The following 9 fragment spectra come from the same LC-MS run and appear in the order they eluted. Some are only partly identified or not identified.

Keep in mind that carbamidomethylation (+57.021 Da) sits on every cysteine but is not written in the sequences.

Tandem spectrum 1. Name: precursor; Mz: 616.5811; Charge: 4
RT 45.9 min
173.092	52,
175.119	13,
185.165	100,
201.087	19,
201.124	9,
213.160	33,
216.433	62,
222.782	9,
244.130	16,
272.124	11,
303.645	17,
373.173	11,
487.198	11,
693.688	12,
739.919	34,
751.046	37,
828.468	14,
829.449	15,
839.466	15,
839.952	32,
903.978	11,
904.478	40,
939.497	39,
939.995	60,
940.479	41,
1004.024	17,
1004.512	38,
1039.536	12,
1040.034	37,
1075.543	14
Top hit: IVTAAEAEAEKDRLHGVGIAQQ[Deamidated]R
Posterior probability: 0.40
Other possibilities: IVTAAEAEAEKDRLHGVGIAQ[Deamidated]QR (confidence 0.30)
The doubt is over which residue is modified.
Fragment matches (first sequence):
int TA 173.092
y1 175.119
a2 185.165
int AE 201.087
int VT 201.124
b2 213.160
int KD 244.130
int AAE 272.124
int EKD 373.173
y19+++ 693.688
y13++ 739.919
y21+++ 751.046
y8 829.449
y15++ 839.952
y16++ 904.478
y17++ 939.995
y18++ 1004.512
y19++ 1040.034
y20++ 1075.543

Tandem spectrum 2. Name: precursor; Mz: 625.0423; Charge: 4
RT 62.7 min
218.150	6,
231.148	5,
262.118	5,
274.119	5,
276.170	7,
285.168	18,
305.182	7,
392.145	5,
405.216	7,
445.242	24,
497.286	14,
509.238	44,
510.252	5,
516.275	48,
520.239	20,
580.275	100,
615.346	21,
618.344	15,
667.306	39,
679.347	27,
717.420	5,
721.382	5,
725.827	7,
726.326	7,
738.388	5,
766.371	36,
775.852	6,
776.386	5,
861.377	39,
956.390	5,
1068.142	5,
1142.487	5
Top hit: KFEDFVFNDNHGVN[Deamidated]GPVAGM[Oxidation]SAK
Posterior probability: 0.50
Other possibilities: KFEDFVFNDN[Deamidated]HGVNGPVAGM[Oxidation]SAK (confidence 0.25); KFEDFVFN[Deamidated]DNHGVNGPVAGM[Oxidation]SAK (confidence 0.20)
The doubt is over which residue is modified.
Protein match: Aldehyde-alcohol dehydrogenase (adhE, A0AAX1K2M4)
Protein's organism: Streptococcus mutans
Fragment matches (first sequence):
y2 218.150
int FN 262.118
b2 276.170
y3 305.182
int FED 392.145
b3 405.216
y5-CH4SO 445.242
y5 509.238
y6-CH4SO 516.275
b4 520.239
y6 580.275
y7-CH4SO 615.346
b5 667.306
y7 679.347
b12++ 725.827
b12++ M+1 726.326
b6 766.371
y8 776.386
b15++ 861.377

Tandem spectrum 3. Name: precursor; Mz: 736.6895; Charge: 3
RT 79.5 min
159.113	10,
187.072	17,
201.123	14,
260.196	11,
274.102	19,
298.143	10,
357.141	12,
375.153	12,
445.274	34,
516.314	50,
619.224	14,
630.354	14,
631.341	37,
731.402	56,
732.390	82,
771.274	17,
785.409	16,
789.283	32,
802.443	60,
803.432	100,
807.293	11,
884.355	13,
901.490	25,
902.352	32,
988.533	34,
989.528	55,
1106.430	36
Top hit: SGETEDSTIADISVATN[Deamidated]AGQIK
Posterior probability: 0.95
Error: +1.2 ppm
Explained intensity: 67%
Cleavages seen: 12 of 21
Protein match: Enolase (eno, Q8DTS9)
Protein's organism: Streptococcus mutans
Fragment matches:
int GE 187.072
int IS 201.123
y2 260.196
b3 274.102
b4-H2O 357.141
b4 375.153
y4 445.274
y5 516.314
b6 619.224
y6 631.341
y7 732.390
y8-H2O 785.409
b8-H2O 789.283
y8 803.432
b8 807.293
y10 989.528
b11 1106.430

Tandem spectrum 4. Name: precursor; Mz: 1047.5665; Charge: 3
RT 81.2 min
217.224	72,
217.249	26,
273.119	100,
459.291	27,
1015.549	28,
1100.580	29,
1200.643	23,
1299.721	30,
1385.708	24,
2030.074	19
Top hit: unassigned

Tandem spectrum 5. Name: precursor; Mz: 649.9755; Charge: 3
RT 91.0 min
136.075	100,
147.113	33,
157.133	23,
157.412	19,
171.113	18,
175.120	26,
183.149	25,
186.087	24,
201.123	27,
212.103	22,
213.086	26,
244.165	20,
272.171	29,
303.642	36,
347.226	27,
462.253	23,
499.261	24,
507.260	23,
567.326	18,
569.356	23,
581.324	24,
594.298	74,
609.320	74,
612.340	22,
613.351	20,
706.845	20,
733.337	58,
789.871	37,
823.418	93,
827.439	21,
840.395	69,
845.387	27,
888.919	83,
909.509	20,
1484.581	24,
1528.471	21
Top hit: GNPTLEVEVYTESGAFGR + a sodium ion in place of a proton (+21.982 Da) (site open)
Posterior probability: 0.40
Fragment matches:
immonium Y 136.075
y1 175.120
y5 507.260
y6 594.298
y13++ 733.337
y14++ 789.871
b8 840.395
y16++ 888.919

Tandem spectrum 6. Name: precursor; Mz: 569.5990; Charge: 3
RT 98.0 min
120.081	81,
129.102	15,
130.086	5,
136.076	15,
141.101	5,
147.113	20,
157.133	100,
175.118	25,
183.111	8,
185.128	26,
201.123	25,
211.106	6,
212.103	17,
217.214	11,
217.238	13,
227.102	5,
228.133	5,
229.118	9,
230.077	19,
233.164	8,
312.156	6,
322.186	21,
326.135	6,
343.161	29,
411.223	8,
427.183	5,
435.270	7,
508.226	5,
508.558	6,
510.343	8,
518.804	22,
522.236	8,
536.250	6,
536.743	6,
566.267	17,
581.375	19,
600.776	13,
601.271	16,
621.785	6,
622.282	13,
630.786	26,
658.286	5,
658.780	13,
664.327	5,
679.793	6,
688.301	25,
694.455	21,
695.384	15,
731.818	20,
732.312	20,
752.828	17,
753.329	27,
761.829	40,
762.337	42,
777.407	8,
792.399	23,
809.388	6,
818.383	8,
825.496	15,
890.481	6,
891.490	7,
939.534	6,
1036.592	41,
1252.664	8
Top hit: ALFDEANVNPIYFR with a calcium ion in place of two protons (+37.947 Da) (unlocalised)
Posterior probability: 0.90
Protein match: Peptide ABC transporter substrate-binding protein (IGS65_006550, A0AAX1K1D8)
Protein's organism: Streptococcus mutans
Fragment matches:
immonium F 120.081
immonium Y 136.076
a2 157.133
y1 175.118
b2 185.128
int NP 212.103
y2 322.186
y12+++ 508.226
y12+++ M+1 508.558
y10-H2O++ 621.785
y10++ 630.786
y11++ 688.301
y5 695.384
y12-H2O++ 752.828
y12-H2O++ M+1 753.329
y12++ 761.829
y12++ M+1 762.337
y6-NH3 792.399

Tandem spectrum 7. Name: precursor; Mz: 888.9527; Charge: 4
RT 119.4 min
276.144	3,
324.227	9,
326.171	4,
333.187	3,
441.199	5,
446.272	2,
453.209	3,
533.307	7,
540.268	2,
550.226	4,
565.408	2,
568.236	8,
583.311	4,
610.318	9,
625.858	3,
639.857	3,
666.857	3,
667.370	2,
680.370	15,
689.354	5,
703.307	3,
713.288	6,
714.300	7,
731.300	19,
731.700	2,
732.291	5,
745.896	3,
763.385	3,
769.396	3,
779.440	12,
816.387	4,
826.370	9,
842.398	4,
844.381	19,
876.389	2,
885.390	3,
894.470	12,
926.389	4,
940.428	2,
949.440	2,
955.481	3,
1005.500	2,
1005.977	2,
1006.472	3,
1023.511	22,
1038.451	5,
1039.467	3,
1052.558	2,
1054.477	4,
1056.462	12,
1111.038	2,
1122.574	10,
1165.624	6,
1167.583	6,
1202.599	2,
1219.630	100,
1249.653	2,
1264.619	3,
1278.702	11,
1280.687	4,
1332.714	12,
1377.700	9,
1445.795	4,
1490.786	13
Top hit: QAETFVNETFPTAEKALTGAIDILIEALSDDTK with an M+1 precursor
Posterior probability: 0.15
Other possibilities: QAETFVN[Deamidated]ETFPTAEKALTGAIDILIEALSDDTK (confidence 0.10)
Fragment matches (first sequence):
y12++ 666.857
y17++ 894.470
y12 1332.714
y13 1445.795

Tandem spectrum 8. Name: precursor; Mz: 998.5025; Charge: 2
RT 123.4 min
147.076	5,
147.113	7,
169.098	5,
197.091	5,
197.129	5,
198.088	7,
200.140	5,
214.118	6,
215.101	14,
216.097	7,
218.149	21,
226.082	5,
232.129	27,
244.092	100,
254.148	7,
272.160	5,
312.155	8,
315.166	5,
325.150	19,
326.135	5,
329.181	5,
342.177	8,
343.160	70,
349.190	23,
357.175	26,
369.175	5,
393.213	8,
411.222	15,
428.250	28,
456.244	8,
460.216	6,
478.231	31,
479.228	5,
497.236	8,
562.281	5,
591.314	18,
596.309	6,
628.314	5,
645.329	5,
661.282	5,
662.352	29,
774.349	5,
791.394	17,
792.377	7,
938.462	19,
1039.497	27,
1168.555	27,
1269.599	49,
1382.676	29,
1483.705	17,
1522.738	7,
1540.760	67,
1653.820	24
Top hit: VN[Deamidated]QIGTLTETFEAIEMAK
Posterior probability: 0.70
Other possibilities: VNQ[Deamidated]IGTLTETFEAIEMAK (confidence 0.30)
The doubt is over which residue is modified.
Protein match: Enolase (eno, Q8DTS9)
Protein's organism: Streptococcus mutans
Fragment matches (first sequence):
y1 147.113
b2-H2O 197.091
y2-H2O 200.140
b2 215.101
int N[Deamidated]Q-CO 216.097
y2 218.149
int N[Deamidated]Q 244.092
int IGT-H2O 254.148
int IGT 272.160
a3 315.166
b3-H2O 325.150
b3-NH3 326.135
b3 343.160
y3 349.190
int N[Deamidated]QI 357.175
a4 428.250
b4 456.244
y4-H2O 460.216
y4 478.231
y5 591.314
y6-NH3 645.329
y6 662.352
y7 791.394
y8 938.462
y10 1168.555
y11 1269.599
y12 1382.676
y14-H2O 1522.738
y14 1540.760
y15 1653.820

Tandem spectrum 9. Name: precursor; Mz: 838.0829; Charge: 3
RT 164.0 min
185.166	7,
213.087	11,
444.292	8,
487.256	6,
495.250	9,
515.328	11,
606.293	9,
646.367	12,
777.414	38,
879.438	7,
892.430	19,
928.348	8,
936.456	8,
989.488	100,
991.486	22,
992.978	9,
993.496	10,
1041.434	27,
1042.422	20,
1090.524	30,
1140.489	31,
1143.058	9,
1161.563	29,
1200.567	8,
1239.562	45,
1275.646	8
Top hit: INGGWLDFDVVIATPDMMAIVGR and a sodium ion in place of a proton (+21.982 Da), position not fixed by the fragments
Posterior probability: 0.90
Protein match: Large ribosomal subunit protein uL1 (rplA, Q8DSY0)
Protein's organism: Streptococcus mutans
Fragment matches:
int PD 213.087
y4 444.292
y9++ 495.250
y5 515.328
y6 646.367
y7 777.414
y8 892.430
y17++ 936.456
y9 989.488
y18++ 992.978
y10 1090.524
y21++ 1143.058
y11 1161.563

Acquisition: The specimen is from Streptococcus mutans serotype C. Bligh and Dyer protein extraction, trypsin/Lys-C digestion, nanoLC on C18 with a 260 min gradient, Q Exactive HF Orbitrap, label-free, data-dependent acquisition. Proteins were subjected to digestion with trypsin. The spectra were recorded on Q Exactive HF.